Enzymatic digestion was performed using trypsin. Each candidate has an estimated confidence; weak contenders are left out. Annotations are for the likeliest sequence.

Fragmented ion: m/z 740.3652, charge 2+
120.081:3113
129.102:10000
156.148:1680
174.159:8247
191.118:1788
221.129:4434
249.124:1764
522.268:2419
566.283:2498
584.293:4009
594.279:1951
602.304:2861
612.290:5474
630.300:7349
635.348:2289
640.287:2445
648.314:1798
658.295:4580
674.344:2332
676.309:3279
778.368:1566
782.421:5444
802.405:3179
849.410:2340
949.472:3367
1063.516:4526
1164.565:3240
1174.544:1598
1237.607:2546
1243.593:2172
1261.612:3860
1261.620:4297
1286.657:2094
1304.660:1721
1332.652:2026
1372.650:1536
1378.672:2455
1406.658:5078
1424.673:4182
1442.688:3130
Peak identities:
- y6, 674.34
- y7, 802.41
- y8, 949.47
- y9, 1063.52
- y10, 1164.57
- y11, 1261.62
- a2, 191.12
- imm F, 120.08
Best hit: AFPTNFQDLEAAR
Conf.: secure
Modifications: none
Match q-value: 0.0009
Precursor neutral mass: 1478.716 Da
Residues the ladder does not order: A1-F2, D8-R13